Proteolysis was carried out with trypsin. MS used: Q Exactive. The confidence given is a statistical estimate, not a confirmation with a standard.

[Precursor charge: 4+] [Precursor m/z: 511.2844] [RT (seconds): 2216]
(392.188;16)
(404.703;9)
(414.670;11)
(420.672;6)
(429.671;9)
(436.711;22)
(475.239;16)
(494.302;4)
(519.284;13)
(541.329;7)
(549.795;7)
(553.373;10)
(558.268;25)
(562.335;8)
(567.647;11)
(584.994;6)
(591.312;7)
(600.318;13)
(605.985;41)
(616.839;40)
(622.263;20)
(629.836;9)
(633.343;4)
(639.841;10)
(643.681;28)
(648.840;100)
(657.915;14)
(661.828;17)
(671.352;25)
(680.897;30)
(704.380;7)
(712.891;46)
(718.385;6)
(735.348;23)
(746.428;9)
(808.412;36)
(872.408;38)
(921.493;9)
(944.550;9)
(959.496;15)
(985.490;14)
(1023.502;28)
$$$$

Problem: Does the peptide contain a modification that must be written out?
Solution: Yes. What should be reported: oxidation on M13.

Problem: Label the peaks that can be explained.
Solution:
| m/z | ion |
|---|---|
| 436.711 | y7(2+) |
| 549.795 | y9(2+) |
| 558.268 | y5-64 |
| 562.335 | internal PTLIH |
| 567.647 | y14(3+) |
| 591.312 | y10-18(2+) |
| 600.318 | y10(2+) |
| 605.985 | y15(3+) |
| 616.839 | y11-64(2+) |
| 622.263 | y5 |
| 639.841 | y11-18(2+) |
| 643.681 | y16(3+) |
| 648.840 | y11(2+) |
| 671.352 | y6-64 |
| 704.380 | y12-17(2+) |
| 712.891 | y12(2+) |
| 735.348 | y6 |
| 808.412 | y7-64 |
| 872.408 | y7 |
| 921.493 | y8-64 |
| 944.550 | b8 |
| 985.490 | y8 |

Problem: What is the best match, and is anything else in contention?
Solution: LLDYIKPTLIHIM[Oxidation]ENGR
Confidence: confident, 99%

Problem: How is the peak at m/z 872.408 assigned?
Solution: Assignment for m/z 872.408: y7, i.e. the last 7 residues (HIMENGR), charge 1+.

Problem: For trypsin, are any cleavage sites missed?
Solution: Zero.

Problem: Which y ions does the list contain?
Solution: y5, y6, y7, y8, y9, y10, y11, y12, y14, y15 and y16.